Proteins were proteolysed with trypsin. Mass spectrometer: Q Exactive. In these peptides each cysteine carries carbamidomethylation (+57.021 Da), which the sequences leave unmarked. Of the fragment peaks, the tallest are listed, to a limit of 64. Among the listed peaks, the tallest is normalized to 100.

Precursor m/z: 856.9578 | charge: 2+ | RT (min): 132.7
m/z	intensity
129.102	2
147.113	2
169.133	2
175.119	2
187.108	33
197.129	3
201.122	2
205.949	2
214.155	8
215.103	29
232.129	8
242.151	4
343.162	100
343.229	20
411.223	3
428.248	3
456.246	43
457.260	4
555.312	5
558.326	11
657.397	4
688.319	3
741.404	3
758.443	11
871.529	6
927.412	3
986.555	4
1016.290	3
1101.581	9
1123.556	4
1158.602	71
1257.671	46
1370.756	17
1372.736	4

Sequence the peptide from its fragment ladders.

The precursor, m/z 856.9578 with charge state 2+, has neutral mass 1711.901 Da.

y series, C-terminal residue first, counted from water plus a proton (19.018):
y1 147.113: +128.095 = K
y? 558.326: +411.213 = residues left unassigned
y? 657.397: +99.071 = V
y? 758.443: +101.046 = T
y? 871.529: +113.086 = L/I
y? 986.555: +115.026 = D
y? 1101.581: +115.026 = D
y? 1158.602: +57.021 = G
y? 1257.671: +99.069 = V
y? 1370.756: +113.085 = L/I
Last y -> MH+ (whole peptide): 342.15 = residues left unassigned

b ladder from the N-terminus, baseline proton = 1.007:
b2 215.103: +214.096 = possibly D + V (order not shown)
b3 343.162: +128.059 = Q
b4 456.246: +113.084 = L/I
b5 555.312: +99.066 = V

Partial sequence: {214.096}QLVGDDLTV{411.213}K. Read L as L or I.

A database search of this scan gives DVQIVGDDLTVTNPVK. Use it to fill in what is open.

- DV: calculated 214.095, observed 214.096
- TNPV: calculated 411.212, observed 411.213
The whole peptide comes to 1711.899 Da, against 1711.901 measured.

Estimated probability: 99%
Fragment annotation: {"147.113": "y1 +K", "558.326": "y5", "657.397": "y6 +V", "758.443": "y7 +T", "871.529": "y8 +L", "986.555": "y9 +D", "1101.581": "y10 +D", "1158.602": "y11 +G", "1257.671": "y12 +V", "1370.756": "y13 +I", "215.103": "b2 +DV", "343.162": "b3 +Q", "456.246": "b4 +I", "555.312": "b5 +V", "129.102": "y1-18", "187.108": "a2", "428.248": "a4", "169.133": "int PV-28", "197.129": "int PV", "201.122": "int TV", "214.155": "int QI-28", "242.151": "int QI"}